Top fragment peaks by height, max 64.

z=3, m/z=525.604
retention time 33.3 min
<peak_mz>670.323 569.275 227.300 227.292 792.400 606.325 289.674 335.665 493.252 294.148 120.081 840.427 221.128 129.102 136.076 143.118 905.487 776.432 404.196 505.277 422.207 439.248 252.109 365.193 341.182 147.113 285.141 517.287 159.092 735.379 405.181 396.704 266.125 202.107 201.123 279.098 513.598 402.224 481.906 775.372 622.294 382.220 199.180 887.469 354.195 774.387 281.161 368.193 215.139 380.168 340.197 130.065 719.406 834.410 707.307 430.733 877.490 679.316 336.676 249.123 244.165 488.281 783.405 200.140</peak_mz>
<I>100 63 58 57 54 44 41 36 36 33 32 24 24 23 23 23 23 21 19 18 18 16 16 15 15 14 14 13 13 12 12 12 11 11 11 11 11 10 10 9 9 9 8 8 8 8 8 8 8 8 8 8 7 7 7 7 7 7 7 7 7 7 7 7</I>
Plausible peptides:
- LNHQLEGLTFQM[+15.9949]K | 0.99
Share of listed intensity explained: 64%; Bond coverage: 9 of 12; Protein match: Apolipoprotein A-IV (APOA4, P06727); Position in protein: 234-246; Order not fixed by the main ion series: L1-H3, L5-E6
Peak assignments:
Imm-F 120.081
y1-18 129.102
y1 147.113
a2 200.140
int LT 215.139
int TF-28 221.128
int TF 249.123
int NH 252.109
int HQ 266.125
y4^2 285.141
y2 294.148
y5^2 335.665
b3 365.193
b6^2 368.193
int NHQ 380.168
b7^2 396.704
y3-18 404.196
y3-17 405.181
y3 422.207
b4 493.252
y4-64 505.277
y4 569.275
y5-64 606.325
y5 670.323
y6-64 719.406
b6 735.379
b7-18 774.387
b7-17 775.372
y7-64 776.432
y6 783.405
b7 792.400
y7 840.427
a8 877.490
b8-18 887.469
b8 905.487

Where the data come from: The sample comes from Homo sapiens. The digesting enzyme was trypsin. Fragmentation: HCD; instrument: Orbitrap Exploris 480.